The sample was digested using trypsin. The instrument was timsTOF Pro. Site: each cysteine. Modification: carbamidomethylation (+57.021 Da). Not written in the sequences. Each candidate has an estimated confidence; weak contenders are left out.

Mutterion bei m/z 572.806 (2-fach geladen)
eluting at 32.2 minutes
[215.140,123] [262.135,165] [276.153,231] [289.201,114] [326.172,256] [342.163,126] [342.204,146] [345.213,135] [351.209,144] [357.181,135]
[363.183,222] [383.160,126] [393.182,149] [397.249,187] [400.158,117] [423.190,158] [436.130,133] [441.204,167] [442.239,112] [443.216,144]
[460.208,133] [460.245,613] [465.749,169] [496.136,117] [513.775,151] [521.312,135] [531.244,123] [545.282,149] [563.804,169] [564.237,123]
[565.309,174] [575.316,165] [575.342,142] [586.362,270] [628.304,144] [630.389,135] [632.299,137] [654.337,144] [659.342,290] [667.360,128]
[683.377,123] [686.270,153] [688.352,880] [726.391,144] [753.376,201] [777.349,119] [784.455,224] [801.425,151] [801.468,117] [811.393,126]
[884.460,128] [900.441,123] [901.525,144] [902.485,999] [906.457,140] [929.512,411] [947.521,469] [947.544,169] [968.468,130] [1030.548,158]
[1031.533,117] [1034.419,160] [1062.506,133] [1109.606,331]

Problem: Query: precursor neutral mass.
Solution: M = (m/z − 1.00728) × 2 = 1143.597 Da.

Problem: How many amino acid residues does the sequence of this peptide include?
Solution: 10 amino acid residues.

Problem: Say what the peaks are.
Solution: 215.14 a2+; 262.14 y2+; 326.17 b3-H2O+; 342.20 int. IN[Deamidated]I; 363.18 y3+; 443.22 y4-NH3+; 460.25 y4+; 563.80 p-H2O++; 667.36 b6-H2O+; 688.35 y6+; 801.43 y7+; 884.46 y8-H2O+; 902.49 y8+; 1031.53 y9+

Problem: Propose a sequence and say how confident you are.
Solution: IETIN[Deamidated]IPTDK
Reliability: 0.98

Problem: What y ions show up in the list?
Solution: y2, y3, y4, y6, y7, y8 and y9.

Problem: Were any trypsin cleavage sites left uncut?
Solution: None were missed.

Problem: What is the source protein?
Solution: Polyribonucleotide nucleotidyltransferase (pnp, B8GWZ0), residues 557 to 566.